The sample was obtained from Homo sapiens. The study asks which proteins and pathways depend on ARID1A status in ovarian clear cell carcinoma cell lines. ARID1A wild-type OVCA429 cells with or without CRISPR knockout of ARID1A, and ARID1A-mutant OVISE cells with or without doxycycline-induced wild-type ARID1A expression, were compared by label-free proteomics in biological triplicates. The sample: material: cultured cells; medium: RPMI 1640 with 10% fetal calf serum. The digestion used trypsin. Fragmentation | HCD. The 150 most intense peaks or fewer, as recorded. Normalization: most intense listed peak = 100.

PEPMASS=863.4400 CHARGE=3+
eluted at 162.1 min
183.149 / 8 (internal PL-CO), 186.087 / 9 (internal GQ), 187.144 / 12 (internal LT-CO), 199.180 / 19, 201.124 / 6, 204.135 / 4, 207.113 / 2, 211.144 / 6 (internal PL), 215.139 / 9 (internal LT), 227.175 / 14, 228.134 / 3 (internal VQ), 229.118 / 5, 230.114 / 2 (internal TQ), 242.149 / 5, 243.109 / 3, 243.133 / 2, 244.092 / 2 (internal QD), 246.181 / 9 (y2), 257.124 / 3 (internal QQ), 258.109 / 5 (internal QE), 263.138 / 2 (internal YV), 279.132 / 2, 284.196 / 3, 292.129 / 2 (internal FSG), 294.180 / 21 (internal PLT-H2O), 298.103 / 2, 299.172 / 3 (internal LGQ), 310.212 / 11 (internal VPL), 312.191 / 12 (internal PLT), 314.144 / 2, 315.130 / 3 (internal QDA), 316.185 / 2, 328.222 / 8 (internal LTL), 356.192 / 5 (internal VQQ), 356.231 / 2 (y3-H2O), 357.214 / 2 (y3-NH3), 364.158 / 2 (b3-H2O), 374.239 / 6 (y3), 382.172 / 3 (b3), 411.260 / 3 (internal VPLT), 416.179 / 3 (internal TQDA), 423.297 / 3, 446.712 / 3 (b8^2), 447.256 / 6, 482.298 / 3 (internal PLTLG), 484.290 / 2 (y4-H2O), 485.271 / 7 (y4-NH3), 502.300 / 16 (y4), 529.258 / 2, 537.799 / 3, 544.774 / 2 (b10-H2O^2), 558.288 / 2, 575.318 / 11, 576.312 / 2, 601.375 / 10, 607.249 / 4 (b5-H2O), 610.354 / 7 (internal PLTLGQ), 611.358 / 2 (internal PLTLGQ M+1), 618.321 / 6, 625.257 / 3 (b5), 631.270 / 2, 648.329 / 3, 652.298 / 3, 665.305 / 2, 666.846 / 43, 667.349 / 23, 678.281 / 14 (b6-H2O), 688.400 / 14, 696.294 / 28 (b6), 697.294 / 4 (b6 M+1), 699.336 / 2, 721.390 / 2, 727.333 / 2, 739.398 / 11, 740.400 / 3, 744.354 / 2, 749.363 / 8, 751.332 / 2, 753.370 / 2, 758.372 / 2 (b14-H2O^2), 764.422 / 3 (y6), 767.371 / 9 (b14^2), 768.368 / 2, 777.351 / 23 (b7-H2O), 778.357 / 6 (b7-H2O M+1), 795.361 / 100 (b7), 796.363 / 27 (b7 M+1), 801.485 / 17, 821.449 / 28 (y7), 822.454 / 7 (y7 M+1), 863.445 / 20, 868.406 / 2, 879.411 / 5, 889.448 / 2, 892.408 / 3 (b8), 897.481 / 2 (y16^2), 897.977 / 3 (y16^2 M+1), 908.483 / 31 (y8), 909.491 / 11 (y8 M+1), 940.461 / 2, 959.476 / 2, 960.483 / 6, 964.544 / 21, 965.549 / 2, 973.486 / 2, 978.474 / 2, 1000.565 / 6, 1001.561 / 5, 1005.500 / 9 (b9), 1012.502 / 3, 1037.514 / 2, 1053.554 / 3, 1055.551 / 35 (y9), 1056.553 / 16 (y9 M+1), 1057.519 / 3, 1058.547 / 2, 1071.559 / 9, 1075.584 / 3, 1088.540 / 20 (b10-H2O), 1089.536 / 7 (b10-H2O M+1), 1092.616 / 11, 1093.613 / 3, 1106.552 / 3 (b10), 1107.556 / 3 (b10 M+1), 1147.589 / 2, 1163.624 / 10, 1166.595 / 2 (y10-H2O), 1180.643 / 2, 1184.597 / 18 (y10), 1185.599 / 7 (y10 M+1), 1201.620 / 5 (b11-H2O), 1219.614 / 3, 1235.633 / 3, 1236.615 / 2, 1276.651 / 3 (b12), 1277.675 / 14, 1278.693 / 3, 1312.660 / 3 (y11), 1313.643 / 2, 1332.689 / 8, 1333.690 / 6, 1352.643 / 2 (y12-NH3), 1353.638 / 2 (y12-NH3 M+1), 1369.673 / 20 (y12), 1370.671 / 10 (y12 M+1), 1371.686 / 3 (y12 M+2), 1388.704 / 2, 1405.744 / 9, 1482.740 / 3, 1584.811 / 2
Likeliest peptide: (+42.01)-THTQDAVPLTLGQEFSGYVQQVK (0.99)
Molecular formula: C115H178N30O38
Precursor error: +2.4 ppm
Share of listed intensity explained: 60%
Cleavages seen: 17 of 22
Protein: Fumarate hydratase, mitochondrial (FH, P07954)
Location: 234-256
Species: Homo sapiens
Neutral mass: 2587.298 Da
Residues the ladder does not order: T1-T3, Q4-D5, Y18-V19, V22-K23